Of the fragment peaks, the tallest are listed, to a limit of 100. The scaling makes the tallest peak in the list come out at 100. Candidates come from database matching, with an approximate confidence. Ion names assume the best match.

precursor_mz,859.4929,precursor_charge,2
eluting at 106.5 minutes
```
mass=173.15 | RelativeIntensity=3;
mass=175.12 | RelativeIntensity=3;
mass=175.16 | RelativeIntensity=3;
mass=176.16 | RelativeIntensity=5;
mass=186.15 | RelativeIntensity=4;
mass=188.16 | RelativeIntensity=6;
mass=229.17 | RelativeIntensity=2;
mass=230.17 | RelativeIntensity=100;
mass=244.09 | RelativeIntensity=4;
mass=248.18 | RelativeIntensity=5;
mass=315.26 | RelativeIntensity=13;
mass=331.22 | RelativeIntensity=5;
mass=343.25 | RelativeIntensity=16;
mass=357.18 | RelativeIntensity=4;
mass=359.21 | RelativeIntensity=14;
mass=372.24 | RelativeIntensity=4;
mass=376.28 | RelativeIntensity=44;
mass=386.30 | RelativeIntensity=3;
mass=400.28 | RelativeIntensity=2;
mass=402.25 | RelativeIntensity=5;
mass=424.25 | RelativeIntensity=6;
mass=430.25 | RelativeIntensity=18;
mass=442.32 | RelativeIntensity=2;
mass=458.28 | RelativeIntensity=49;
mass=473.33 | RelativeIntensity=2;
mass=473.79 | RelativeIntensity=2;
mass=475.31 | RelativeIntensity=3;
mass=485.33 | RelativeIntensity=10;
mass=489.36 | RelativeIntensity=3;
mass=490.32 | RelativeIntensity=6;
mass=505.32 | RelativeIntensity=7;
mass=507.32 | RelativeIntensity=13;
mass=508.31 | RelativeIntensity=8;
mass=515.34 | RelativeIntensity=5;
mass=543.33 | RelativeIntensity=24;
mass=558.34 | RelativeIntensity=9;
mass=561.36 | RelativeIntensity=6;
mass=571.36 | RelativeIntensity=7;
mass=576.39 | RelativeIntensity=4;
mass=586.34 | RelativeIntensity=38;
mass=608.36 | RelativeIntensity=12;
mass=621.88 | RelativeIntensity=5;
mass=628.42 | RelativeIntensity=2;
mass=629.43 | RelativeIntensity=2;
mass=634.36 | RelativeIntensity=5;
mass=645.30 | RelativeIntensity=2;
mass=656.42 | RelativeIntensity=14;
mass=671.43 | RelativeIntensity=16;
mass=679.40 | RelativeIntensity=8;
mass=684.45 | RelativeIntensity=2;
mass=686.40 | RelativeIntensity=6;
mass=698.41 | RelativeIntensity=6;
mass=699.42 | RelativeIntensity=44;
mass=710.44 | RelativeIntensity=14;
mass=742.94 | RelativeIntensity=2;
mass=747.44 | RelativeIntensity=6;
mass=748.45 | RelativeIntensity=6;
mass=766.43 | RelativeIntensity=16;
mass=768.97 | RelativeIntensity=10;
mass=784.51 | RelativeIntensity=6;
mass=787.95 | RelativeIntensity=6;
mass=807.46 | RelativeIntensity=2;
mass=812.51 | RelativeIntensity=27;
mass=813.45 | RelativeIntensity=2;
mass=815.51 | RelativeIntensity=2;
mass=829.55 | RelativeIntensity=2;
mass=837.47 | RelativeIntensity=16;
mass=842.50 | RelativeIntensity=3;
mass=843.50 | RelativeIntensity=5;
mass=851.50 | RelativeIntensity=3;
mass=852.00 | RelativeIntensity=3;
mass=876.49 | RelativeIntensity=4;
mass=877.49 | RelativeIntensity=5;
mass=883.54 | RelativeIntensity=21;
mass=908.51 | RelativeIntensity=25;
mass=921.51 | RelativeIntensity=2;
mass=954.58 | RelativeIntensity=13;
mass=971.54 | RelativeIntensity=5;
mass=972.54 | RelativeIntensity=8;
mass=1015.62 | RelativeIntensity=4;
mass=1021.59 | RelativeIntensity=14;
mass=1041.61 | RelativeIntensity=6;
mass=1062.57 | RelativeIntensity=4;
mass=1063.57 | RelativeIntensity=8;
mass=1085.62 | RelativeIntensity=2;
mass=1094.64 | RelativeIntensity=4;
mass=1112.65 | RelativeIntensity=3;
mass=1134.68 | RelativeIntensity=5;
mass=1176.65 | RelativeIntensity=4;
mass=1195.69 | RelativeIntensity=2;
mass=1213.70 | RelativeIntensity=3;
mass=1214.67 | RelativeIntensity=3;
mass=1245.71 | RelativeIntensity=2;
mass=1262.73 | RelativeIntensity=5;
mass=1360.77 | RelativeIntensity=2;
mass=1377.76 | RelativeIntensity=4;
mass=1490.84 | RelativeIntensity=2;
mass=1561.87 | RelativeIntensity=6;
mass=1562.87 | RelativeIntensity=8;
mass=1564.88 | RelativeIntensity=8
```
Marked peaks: 376.28 -> y1+ +K[TMT6plex], 505.32 -> y2+ +E, 634.36 -> y3+ +E, 747.44 -> y4+ +L, 876.49 -> y5+ +E, 1062.57 -> y6+ +W, 359.21 -> b1+ +[TMT6plex]-E, 430.25 -> b2+ +A, 543.33 -> b3+ +L, 656.42 -> b4+ +L, 842.50 -> b5+ +W, 971.54 -> b6+ +E, 331.22 -> a1+, 402.25 -> a2+, 515.34 -> a3+, 628.42 -> a4+, 230.17 -> whole tag
Shortlist:
1. [TMT6plex]-EALLWELEEK[TMT6plex] (very high)
Modifications: a TMT 6/10/11-plex tag on the N-terminus and a TMT 6/10/11-plex tag on K10
Molecular formula: C74[13C]8H130N14[15N]2O23
Calculated monoisotopic mass: 1716.9704 Da
Precursor mass error: +0.5 ppm
Intensity explained: 29%
Cleavages seen: 9 of 9
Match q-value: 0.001
Precursor neutral mass: 1716.971 Da

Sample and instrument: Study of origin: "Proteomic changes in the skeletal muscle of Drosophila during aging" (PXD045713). Derived from Drosophila melanogaster. Recorded for this sample: run type: fraction series; strain: w1118; material: thorax (skeletal muscle), male; mixed conditions: age 1 week and 8 weeks; fraction: 15. Proteins were subjected to digestion with trypsin. The peptide ions were fragmented by HCD; the mass spectrometer was Orbitrap Fusion.